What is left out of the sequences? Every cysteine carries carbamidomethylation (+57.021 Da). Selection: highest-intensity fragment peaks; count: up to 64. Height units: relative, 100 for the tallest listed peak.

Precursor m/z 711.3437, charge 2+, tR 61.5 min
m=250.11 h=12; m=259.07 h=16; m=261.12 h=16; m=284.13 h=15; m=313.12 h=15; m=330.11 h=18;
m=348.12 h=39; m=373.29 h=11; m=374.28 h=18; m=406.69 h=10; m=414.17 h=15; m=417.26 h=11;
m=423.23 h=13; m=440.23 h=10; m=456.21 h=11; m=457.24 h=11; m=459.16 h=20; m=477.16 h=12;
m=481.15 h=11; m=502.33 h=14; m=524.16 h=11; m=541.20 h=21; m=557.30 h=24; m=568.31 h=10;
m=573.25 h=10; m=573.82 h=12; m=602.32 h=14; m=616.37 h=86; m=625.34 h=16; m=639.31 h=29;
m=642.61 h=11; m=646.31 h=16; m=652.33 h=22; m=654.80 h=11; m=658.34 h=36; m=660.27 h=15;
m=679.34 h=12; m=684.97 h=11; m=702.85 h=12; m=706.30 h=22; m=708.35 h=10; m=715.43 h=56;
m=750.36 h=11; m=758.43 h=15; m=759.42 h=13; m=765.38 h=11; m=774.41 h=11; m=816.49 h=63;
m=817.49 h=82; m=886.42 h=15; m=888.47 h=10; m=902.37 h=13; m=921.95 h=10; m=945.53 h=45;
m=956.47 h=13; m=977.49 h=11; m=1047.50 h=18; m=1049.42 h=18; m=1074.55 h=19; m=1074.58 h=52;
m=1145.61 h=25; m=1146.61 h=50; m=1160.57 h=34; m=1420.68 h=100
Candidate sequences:
1. EM(ox)AEETVNELIK (firm)
PTMs: oxidation on M2; Error: -1.9 ppm; Share of listed intensity explained: 37%; Backbone bonds with an ion: 8 of 11; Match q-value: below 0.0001; Protein: Glycerol-3-phosphate dehydrogenase, mitochondrial (gut2, O14400); Organism: Schizosaccharomyces pombe; Measured neutral mass: 1420.673 Da; Stretches of unproven order: E1-M2, L10-K12
Fragment annotation:
  373.29 y_3
  502.33 y_4
  616.37 y_5
  715.43 y_6
  816.49 y_7
  945.53 y_8
  1074.58 y_9
  1145.61 y_10
  348.12 b_3
  477.16 b_4
  1049.42 b_9
  259.07 b_2-H2O
  284.13 b_3-CH4SO
  330.11 b_3-H2O
  459.16 b_4-H2O
  902.37 b_8-H2O
  679.34 parent-CH4SO 2+
  702.85 parent-NH3 2+

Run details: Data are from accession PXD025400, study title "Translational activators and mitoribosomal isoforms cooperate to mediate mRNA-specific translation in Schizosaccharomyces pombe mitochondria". Organism: Schizosaccharomyces pombe 927. Experimental condition: material: mitochondria; extract: anti-cMyc immunoprecipitate. Protein digestion was performed with trypsin. Spectrometer: timsTOF Pro.